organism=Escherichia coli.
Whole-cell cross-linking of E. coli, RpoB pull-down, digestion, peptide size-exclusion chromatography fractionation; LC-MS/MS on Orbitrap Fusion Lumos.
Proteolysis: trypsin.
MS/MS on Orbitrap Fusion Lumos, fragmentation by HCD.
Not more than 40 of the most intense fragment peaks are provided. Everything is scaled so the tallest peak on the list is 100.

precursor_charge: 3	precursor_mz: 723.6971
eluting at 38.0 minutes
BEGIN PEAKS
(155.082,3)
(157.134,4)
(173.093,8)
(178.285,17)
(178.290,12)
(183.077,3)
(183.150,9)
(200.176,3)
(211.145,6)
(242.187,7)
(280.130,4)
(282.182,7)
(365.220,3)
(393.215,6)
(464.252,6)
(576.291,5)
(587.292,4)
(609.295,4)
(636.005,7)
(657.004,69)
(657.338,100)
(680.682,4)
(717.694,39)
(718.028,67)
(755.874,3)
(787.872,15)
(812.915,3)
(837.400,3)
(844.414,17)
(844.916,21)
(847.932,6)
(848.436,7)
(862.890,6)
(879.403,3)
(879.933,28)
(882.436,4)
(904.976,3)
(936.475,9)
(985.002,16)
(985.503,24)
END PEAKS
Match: EAPLAIELDHDKVM[Oxidation]NMQAK
How sure: uncertain
Runners-up: EAPLAIELDHDKVMNM[Oxidation]QAK (uncertain)
Protein's organism: Escherichia coli
Matched peaks, taking the likeliest candidate: 173.093: a2, 183.077: b2-H2O, 280.130: b3-H2O, 282.182: internal APL, 393.215: b4-H2O, 464.252: b5-H2O, 609.295: y10^2, 657.004: y17^3, 657.338: y17^3 M+1, 680.682: y18^3, 717.694: p-H2O^3, 718.028: p-NH3^3, 755.874: y13-CH4SO^2, 787.872: y13^2, 837.400: y7, 844.414: y14^2, 844.916: y14^2 M+1, 847.932: y15-CH4SO^2, 848.436: y15-CH4SO^2 M+1, 879.933: y15^2, 936.475: y16^2, 985.002: y17^2, 985.503: y17^2 M+1